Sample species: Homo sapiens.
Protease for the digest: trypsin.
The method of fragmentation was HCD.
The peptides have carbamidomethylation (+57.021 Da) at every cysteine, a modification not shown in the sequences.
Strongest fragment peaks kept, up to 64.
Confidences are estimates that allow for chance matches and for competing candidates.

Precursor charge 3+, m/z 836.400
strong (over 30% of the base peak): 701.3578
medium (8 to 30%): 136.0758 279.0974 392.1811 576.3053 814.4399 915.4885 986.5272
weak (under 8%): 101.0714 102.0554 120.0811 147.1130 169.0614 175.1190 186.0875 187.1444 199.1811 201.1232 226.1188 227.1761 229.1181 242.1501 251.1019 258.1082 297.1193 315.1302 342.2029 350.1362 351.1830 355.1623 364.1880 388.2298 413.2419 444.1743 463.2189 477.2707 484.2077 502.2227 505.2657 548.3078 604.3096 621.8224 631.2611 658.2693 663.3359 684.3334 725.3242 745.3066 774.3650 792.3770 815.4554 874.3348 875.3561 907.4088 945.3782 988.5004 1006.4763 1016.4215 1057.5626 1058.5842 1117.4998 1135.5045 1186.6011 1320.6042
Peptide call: YDILASEDVEGQEAATLPSEGGVR as its M+1 isotope - 85%
Modifications: none
Intensity explained: 81%
Cleavages seen: 18 of 23
Protein: CD2 antigen cytoplasmic tail-binding protein 2 (CD2BP2, O95400)
Residues: 63-86
Taxon: Homo sapiens
Observed mass: 2506.178 Da (M+1 peak)
Order taken from the database: Y1-D2, G11-Q12, S19-E20, G21-V23
Fragment assignments: 175.1190 [y1 +R] | 388.2298 [y4 +GGV] | 604.3096 [y6 +SE] | 701.3578 [y7 +P] | 351.1830 [y7(2+)] | 814.4399 [y8 +L] | 915.4885 [y9 +T] | 986.5272 [y10 +A] | 1057.5626 [y11 +A] | 1186.6011 [y12 +E] | 279.0974 [b2 +YD] | 392.1811 [b3 +I] | 505.2657 [b4 +L] | 576.3053 [b5 +A] | 663.3359 [b6 +S] | 792.3770 [b7 +E] | 907.4088 [b8 +D] | 1006.4763 [b9 +V] | 1135.5045 [b10 +E] | 1320.6042 [b12 +GQ] | 684.3334 [y7-NH3] | 774.3650 [b7-H2O] | 1117.4998 [b10-H2O] | 251.1019 [a2] | 364.1880 [a3] | 477.2707 [a4] | 548.3078 [a5] | 186.0875 [int. GQ] | 199.1811 [int. IL-CO] | 201.1232 [int. DI-CO] | 227.1761 [int. IL] | 229.1181 [int. DI] | 258.1082 [int. QE] | 297.1193 [int. EGQ-H2O] | 315.1302 [int. EGQ] | 342.2029 [int. DIL] | 413.2419 [int. DILA] | 444.1743 [int. EGQE] | 101.0714 [imm Q] | 102.0554 [imm E] | 136.0758 [imm Y]